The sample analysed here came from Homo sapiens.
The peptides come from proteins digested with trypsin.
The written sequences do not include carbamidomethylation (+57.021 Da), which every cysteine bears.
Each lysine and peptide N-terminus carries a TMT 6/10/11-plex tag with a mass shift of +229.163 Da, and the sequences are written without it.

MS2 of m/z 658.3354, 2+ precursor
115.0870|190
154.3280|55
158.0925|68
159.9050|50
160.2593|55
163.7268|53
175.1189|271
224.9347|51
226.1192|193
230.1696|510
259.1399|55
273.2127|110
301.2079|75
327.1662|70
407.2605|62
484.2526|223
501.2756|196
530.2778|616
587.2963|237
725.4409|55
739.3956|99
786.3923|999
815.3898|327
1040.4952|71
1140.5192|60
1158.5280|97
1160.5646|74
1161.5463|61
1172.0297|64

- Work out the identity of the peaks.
  175.1189	y1 +R
501.2756	y4 +PQT
786.3923	y7 +GPM
301.2079	b1 +A
530.2778	b3 +ND
587.2963	b4 +G
815.3898	b6 +PM
1040.4952	b8 +PQ
158.0925	y1-NH3
259.1399	y2-NH3
484.2526	y4-NH3
273.2127	a1
226.1192	internal-PQ
327.1662	internal-PQT
230.1696	intact tag

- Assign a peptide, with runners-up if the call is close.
  ANDGPMPQTR (confidence 99%)

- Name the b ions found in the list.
  b1, b3, b4, b6 and b8.